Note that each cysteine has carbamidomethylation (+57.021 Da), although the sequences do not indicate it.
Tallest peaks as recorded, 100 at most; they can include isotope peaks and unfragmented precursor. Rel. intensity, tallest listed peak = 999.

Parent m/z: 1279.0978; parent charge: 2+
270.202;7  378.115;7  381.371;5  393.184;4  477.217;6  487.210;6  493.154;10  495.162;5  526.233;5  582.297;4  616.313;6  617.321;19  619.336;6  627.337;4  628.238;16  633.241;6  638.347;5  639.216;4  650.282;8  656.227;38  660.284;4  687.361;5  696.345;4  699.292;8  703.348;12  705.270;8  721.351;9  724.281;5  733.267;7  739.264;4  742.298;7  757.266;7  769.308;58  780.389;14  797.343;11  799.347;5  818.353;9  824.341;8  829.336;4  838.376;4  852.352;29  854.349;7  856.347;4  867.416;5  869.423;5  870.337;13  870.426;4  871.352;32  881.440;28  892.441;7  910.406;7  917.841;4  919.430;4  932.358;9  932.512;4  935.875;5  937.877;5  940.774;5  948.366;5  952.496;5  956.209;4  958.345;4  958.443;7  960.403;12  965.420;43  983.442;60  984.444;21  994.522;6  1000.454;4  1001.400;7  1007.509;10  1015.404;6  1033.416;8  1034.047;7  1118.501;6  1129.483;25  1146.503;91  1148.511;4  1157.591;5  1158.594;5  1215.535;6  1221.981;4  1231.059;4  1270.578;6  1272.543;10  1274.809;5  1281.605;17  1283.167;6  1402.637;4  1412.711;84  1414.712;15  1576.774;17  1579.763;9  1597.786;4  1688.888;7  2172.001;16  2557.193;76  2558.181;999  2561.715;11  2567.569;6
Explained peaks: y10 = 1007.509; y15 = 1597.786; y19 = 2172.001; b5 = 487.210; b6 = 650.282; b7 = 797.343; b8 = 960.403; b11 = 1272.543; y15-H2O = 1579.763; b6-NH3 = 633.241; precursor-NH3^2 = 1270.578
Rank 1: VGNDTYFYPQSFMILTGSNMSGK (0.60)
Neutral mass: 2556.181 Da
Probable co-eluting peptide: FDDDYITLYPSAYLTYNLNEK, 2+, precursor 1279.60. Ions: b4 = 493.154; y5 = 617.321; b6 = 769.308; y6 = 780.389; y7 = 881.440; b8 = 983.442; y8 = 994.522; b9 = 1146.503; y9 = 1157.591; y12 = 1412.711

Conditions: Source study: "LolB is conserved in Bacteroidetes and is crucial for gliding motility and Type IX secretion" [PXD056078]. organism=Flavobacterium johnsoniae. Protein cleavage by trypsin. The instrument used was timsTOF Pro.